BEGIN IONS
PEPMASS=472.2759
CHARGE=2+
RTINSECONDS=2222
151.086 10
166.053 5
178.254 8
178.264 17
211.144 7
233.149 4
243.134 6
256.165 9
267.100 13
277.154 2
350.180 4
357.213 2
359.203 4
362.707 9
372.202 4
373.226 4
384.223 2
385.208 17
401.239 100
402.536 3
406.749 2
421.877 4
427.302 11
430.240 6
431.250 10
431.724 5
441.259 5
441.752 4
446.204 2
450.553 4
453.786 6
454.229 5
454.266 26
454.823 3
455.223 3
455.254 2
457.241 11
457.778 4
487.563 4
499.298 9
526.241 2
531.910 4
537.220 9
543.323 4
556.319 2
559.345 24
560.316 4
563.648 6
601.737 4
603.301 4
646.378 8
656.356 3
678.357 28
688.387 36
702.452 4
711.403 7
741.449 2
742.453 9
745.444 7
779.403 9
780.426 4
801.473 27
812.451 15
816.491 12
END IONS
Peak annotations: 401.239 [y7++]; 688.387 [y6]; 801.473 [y7]; 559.345 [y5]; 385.208 [b4]; 812.451 [b8]; 431.250 [y4]; 256.165 [b3]; 711.403 [b7]; 243.134 [int(LE)]; 233.149 [y2]; 357.213 [a4]
Interpretation: AALEKPTTL - very strong
Formula: C42H74N10O14; Calculated mass: 942.5386 Da; Share of listed intensity explained: 43%; Bond coverage: 6 of 8; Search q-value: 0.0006; From protein: Spectrin beta chain, erythrocytic (SPTB, P11277); Residues: 2066-2074; Taxon: Homo sapiens; Neutral mass: 942.537 Da

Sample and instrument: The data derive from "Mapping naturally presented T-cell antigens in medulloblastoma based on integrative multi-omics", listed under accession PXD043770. Organism of origin: Homo sapiens. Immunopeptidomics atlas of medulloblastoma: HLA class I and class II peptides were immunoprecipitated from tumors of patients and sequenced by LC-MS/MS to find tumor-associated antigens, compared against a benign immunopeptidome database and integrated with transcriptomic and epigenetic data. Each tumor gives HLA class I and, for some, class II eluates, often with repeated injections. Digestion enzyme: none used. Fragmentation was carried out by CID, with Orbitrap Fusion Lumos as the instrument.